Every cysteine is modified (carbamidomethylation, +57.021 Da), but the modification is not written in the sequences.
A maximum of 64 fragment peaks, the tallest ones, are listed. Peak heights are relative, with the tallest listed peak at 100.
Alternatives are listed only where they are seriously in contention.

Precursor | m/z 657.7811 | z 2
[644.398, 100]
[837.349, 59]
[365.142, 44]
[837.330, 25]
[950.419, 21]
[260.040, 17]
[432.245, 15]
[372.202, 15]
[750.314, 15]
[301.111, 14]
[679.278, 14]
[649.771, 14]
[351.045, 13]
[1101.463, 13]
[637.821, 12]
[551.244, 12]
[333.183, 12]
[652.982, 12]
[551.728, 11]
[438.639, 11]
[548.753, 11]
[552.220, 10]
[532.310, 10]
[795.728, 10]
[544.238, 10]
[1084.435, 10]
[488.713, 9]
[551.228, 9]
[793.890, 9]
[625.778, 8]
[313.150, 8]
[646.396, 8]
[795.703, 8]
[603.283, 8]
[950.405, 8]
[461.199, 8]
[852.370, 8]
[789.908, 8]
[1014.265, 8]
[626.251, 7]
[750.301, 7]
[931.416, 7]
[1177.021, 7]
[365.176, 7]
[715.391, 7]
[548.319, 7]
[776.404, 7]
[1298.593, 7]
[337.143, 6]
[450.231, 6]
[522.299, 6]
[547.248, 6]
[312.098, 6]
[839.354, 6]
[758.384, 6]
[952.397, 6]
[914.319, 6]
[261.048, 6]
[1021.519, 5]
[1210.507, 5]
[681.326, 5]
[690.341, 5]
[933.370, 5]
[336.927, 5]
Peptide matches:
1. NSYLSAQCEDK (90%)
Formula: C53H83N15O22S | Theoretical neutral mass: 1313.5558 Da | Matched intensity: 22% | Cleavages seen: 4 of 10 | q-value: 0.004 | Source protein: Helicase HerA central domain-containing protein (NEF87_003269, A0ABY6HWP3) | Location: 36-46 | Residues whose order the peaks leave open: N1-Y3, Q7-K11
Interpreted peaks: 837.349 = y7, 365.142 = b3, 950.419 = y8, 750.314 = y6, 679.278 = y5, 461.199 = b4-NH3, 547.248 = b5-H2O

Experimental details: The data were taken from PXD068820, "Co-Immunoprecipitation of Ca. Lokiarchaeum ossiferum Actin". Organism: Candidatus Lokiarchaeum ossiferum. Conditions of this sample: material: formaldehyde-crosslinked cell lysate; treatment: IgG beads (control); extract: immunoprecipitation, on-bead digest. The proteins had been digested by trypsin. Measurements were performed with timsTOF HT as the instrument.